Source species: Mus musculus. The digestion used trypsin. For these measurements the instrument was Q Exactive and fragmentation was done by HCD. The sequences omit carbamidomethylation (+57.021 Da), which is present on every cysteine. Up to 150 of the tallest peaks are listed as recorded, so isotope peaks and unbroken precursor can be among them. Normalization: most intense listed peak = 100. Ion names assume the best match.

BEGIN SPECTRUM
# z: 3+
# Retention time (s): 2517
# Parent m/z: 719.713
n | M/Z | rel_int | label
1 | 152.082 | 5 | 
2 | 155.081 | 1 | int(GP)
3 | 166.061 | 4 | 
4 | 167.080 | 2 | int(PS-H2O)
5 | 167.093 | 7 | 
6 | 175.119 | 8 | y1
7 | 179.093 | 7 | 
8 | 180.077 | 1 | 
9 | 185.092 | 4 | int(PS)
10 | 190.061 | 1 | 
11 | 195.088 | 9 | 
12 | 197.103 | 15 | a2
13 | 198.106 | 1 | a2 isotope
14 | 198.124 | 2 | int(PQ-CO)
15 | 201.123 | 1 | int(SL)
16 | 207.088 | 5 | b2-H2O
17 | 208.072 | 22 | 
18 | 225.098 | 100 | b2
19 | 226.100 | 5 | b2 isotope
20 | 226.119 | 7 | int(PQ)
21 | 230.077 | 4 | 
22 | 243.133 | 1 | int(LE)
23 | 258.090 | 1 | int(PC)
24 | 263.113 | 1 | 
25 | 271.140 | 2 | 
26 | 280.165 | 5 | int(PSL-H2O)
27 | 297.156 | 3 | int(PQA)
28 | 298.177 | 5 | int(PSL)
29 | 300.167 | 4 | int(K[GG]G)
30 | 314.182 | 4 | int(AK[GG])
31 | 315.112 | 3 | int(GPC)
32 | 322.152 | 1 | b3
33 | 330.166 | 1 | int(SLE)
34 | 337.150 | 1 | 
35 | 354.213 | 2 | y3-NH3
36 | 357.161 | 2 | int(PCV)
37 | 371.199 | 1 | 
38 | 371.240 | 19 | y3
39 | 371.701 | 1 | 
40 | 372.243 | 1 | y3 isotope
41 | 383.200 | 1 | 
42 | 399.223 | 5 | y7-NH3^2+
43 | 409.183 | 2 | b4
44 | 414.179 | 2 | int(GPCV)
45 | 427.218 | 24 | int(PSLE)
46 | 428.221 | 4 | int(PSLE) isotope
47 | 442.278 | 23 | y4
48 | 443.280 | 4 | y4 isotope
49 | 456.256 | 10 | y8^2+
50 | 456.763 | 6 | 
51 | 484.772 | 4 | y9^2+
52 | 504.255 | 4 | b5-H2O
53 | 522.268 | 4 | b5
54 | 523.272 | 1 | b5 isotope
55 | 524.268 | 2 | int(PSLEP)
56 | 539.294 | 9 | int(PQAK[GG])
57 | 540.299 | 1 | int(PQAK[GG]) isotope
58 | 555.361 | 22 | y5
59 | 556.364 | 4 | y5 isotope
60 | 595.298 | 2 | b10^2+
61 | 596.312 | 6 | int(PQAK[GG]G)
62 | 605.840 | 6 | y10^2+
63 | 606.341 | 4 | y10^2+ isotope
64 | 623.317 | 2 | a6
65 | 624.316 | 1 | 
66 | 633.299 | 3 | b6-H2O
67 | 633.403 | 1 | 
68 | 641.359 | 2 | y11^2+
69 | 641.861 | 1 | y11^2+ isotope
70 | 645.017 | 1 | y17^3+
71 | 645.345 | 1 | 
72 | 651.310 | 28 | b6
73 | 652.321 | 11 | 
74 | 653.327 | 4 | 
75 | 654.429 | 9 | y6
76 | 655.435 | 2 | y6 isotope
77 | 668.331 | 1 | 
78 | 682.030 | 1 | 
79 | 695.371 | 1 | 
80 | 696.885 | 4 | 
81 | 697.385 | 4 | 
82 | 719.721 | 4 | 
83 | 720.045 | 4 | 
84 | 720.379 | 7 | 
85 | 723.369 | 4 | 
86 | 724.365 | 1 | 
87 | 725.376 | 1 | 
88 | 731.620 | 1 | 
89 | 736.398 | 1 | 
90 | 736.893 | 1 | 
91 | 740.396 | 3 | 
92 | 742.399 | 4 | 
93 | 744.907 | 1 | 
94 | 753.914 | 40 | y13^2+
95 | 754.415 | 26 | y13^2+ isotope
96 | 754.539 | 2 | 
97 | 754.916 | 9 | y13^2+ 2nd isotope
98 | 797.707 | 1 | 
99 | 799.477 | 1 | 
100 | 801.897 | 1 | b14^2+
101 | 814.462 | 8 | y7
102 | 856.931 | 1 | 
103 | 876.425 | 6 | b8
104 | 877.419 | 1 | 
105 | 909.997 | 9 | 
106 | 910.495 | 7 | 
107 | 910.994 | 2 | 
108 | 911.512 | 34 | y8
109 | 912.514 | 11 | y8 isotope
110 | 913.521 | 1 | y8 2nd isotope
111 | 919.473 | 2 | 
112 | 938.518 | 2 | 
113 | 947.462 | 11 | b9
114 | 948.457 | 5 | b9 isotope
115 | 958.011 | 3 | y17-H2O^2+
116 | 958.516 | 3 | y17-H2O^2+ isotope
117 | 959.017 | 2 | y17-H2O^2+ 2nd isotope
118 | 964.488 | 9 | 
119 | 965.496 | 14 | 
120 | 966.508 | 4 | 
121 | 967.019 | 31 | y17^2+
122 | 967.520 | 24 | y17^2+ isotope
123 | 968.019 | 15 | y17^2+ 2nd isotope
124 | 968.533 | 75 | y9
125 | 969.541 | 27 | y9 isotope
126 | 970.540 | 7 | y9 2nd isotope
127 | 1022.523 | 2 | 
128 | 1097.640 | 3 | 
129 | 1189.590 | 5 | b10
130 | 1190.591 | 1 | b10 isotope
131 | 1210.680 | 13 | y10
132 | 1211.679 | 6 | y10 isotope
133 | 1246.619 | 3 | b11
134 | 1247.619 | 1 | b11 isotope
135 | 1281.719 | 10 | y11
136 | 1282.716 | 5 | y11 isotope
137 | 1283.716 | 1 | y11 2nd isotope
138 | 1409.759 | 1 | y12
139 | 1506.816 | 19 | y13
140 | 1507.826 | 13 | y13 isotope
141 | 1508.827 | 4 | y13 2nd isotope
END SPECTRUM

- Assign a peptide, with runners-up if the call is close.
  SHPSLEPQAK[GG]GPCVIAPVR
Est. probability: 99%